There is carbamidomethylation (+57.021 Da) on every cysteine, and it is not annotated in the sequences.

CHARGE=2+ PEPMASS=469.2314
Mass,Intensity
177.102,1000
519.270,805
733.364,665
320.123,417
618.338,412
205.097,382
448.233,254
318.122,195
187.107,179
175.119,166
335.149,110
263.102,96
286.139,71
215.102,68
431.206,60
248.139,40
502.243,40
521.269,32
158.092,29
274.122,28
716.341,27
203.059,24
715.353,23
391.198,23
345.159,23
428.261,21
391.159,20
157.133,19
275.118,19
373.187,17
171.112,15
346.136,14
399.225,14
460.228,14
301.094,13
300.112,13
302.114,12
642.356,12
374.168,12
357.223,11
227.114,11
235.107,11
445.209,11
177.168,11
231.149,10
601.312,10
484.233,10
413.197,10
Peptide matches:
  GFDVALCR | 0.99
Mods: only the fixed ones | Elemental formula: C40H64N12O12S | Calculated monoisotopic mass: 936.4487 Da | Error: -0.5 ppm | Explained intensity: 94% | Order not shown by the fragments: G1-F2
Identified fragments:
175.119 y1 +R
335.149 y2 +C
448.233 y3 +L
519.270 y4 +A
618.338 y5 +V
733.364 y6 +D
205.097 b2 +GF
320.123 b3 +D
158.092 y1-NH3
318.122 y2-NH3
431.206 y3-NH3
502.243 y4-NH3
601.312 y5-NH3
715.353 y6-H2O
716.341 y6-NH3
302.114 b3-H2O
177.102 a2
460.228 precursor-H2O++
171.112 internal VA
187.107 internal DV-CO
215.102 internal DV
235.107 internal FD-CO
263.102 internal FD
274.122 internal LC
286.139 internal DVA
345.159 internal ALC
399.225 internal DVAL

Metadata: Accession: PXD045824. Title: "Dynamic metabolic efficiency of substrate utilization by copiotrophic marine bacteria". Species listed for the study: Alteromonas macleodii and Ruegeria pomeroyi DSS-3. Enzyme used for proteolysis: trypsin. What were the spectra measured on? Orbitrap Fusion.